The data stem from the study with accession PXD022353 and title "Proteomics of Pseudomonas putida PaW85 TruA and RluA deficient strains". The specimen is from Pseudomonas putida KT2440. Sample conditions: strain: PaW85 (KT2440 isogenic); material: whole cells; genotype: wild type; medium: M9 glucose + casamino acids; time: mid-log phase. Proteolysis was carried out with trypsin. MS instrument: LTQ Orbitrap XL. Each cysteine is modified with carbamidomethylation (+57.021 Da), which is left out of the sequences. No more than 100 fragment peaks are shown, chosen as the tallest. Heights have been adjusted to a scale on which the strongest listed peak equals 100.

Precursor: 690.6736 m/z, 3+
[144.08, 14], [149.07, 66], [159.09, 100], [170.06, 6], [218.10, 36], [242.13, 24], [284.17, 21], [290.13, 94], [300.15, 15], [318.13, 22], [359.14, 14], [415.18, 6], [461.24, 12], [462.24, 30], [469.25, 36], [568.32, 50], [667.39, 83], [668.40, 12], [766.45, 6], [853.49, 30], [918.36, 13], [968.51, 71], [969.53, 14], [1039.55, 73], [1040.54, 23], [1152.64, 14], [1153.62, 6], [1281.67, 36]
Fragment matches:
- 284.17: y2 +HK
- 469.25: y4 +NA
- 568.32: y5 +V
- 667.39: y6 +V
- 766.45: y7 +V
- 853.49: y8 +S
- 968.51: y9 +D
- 1039.55: y10 +A
- 1152.64: y11 +L
- 1281.67: y12 +E
- 318.13: b2 +WM
- 290.13: a2
- 300.15: int(GIE)
- 359.14: int(WDG)
- 415.18: int(DGIE)
- 159.09: W immonium
Proposed sequence: WMWDGIELADSVVVNAHK [99%]
Chemical formula: C94H140N24O27S
Matched intensity: 72%
Bond coverage: 11 of 17
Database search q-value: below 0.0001
Precursor neutral mass: 2068.999 Da